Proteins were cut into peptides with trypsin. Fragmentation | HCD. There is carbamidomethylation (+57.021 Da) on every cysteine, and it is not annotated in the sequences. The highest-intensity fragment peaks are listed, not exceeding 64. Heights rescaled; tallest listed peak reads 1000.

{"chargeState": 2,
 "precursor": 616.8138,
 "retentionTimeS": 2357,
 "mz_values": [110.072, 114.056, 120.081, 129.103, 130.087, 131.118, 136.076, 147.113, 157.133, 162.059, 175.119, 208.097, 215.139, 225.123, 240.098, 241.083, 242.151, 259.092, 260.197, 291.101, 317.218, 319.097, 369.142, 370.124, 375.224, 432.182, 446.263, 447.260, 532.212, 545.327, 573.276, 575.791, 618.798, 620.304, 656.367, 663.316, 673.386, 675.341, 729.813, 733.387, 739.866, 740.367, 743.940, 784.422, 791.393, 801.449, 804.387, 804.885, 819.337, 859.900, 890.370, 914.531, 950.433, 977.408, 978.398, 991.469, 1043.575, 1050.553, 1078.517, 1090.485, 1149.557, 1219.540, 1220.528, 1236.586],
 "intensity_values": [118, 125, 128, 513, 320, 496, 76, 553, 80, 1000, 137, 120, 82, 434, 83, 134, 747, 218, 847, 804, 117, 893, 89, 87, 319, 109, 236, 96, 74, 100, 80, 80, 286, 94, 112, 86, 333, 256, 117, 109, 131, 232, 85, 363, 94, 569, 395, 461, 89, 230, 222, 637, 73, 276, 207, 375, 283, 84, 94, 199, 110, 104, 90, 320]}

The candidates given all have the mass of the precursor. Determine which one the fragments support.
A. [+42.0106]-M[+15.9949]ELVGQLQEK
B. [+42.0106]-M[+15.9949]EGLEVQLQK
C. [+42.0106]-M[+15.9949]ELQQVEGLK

Candidate C, [+42.0106]-M[+15.9949]ELQQVEGLK. b and y ions that find a matching peak: 6 for A, 4 for B and 11 for C.

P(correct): 0.99
Fragment matches:
147.113	y1
260.197	y2
317.218	y3
446.263	y4
545.327	y5
673.386	y6
801.449	y7
914.531	y8
1043.575	y9
319.097	b2
432.182	b3
129.103	y1-H2O
130.087	y1-NH3
656.367	y6-NH3
784.422	y7-NH3
162.059	a1
291.101	a2
242.151	internal LQ